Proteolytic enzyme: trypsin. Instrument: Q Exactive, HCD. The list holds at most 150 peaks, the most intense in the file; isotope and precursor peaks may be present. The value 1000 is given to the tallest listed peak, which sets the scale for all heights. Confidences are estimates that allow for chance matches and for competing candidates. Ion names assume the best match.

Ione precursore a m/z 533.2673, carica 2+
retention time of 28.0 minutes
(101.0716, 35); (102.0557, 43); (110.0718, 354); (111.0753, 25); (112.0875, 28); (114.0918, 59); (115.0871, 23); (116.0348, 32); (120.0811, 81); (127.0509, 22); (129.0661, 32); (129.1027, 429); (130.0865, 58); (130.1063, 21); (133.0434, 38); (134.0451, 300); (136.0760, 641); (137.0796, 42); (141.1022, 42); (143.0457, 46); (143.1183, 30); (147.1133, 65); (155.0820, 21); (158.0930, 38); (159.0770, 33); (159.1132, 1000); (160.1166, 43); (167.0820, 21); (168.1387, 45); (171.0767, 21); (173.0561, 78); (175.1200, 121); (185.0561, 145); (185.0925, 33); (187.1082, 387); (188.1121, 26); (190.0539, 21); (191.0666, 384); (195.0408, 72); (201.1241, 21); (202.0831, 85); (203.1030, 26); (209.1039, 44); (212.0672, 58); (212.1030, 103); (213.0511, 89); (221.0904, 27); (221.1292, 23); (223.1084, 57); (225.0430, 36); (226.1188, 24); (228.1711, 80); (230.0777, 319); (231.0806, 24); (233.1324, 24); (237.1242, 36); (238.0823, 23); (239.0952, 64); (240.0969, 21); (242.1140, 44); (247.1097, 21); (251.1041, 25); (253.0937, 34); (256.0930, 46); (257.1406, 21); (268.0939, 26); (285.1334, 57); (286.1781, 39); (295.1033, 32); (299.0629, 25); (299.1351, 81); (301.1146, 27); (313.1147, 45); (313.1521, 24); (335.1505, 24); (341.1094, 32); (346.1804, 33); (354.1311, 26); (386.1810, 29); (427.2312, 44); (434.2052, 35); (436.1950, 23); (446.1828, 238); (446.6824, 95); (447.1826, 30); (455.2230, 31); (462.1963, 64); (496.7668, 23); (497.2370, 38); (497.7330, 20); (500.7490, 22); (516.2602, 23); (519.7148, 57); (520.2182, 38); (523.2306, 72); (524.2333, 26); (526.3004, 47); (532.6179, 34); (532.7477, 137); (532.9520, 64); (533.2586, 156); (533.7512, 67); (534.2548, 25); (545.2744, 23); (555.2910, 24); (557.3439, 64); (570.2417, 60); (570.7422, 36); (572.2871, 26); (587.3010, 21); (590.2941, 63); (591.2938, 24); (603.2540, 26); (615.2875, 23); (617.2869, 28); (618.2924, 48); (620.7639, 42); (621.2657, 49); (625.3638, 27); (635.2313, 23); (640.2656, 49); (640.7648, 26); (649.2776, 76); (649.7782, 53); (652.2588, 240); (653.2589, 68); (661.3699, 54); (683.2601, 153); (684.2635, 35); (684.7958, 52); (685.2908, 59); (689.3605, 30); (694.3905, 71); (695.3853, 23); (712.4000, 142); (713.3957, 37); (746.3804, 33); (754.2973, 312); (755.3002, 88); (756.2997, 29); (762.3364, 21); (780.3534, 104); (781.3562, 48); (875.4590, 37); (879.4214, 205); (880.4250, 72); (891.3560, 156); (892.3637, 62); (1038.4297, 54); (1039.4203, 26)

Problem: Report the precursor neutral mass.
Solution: 1064.520 Da = 2 × (m/z − 1.00728).

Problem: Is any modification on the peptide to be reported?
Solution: None.

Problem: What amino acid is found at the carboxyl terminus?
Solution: D, that is, aspartate.

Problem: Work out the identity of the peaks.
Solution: 134.0451 y1+ +D | 191.0666 y2+ +G | 354.1311 y3+ +Y | 652.2588 y6+ +PNS | 780.3534 y7+ +K | 879.4214 y8+ +V | 187.1082 b2+ +SV | 286.1781 b3+ +V | 625.3638 b6+ +KPN | 712.4000 b7+ +S | 875.4590 b8+ +Y | 116.0348 y1-H2O+ | 173.0561 y2-H2O+ | 635.2313 y6-NH3+ | 762.3364 y7-H2O+ | 694.3905 b7-H2O+ | 159.1132 a2+ | 299.1351 internal PNS | 427.2312 internal KPNS | 462.1963 internal PNSY | 136.0760 immonium Y | 137.0796 immonium Y M+1 | 160.1166 a2+ M+1 | 188.1121 b2+ M+1 | 653.2589 y6+ M+1 | 781.3562 y7+ M+1 | 880.4250 y8+ M+1

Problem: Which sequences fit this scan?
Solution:
1. SVVKPNSYGD (confident)

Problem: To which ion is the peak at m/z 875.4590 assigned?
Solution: The ion b8+ gives the peak at m/z 875.4590; it corresponds to the first 8 residues (SVVKPNSY), charge 1+.

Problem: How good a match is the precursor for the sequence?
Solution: The mass error is +5.8 ppm, as the calculated m/z is 533.2642.

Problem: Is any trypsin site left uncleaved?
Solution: Zero missed sites.

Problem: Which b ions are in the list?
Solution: b2, b3, b6, b7 and b8.